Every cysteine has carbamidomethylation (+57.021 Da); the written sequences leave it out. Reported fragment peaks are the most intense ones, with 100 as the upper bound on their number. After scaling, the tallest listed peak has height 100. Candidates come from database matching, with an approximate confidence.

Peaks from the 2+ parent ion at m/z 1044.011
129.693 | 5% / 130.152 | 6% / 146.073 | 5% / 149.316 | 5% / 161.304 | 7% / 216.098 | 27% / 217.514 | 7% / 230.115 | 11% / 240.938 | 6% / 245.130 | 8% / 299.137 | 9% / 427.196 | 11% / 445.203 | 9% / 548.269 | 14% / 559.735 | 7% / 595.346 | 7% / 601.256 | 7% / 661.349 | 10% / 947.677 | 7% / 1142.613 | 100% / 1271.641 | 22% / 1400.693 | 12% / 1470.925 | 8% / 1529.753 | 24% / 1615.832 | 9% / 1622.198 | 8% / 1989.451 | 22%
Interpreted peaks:
1142.613: y11
216.098: b2
1529.753: y14
1271.641: y12
548.269: y5
1400.693: y13
427.196: b4-H2O
230.115: TQ internal
661.349: y6
445.203: b4
299.137: b3-H2O
595.346: PAAEIL internal
Sequences that fit:
1. NTTQIEEEPAAEILNESAK	very likely, 90%
PTMs: none; Intensity explained: 69%; From protein: Protein slender lobes-like (LOC113502523, A0A7E5WGU7); Species: Trichoplusia ni; Observed mass: 2086.007 Da; Residues whose order the peaks leave open: N1-T2, T3-Q4, P9-I13, N15-K19

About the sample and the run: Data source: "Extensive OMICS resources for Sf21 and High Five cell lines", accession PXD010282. Organisms in this study: Spodoptera frugiperda and Trichoplusia ni. Sample details: strain: High Five; material: cells; extract: tryptic peptides, high pH reversed-phase prefractionated; method: MaxQuant Andromeda peak list, HCD FTMS. Protease: trypsin. Fragment m/z values are singly charged equivalents where a charge could be assigned, and as recorded otherwise.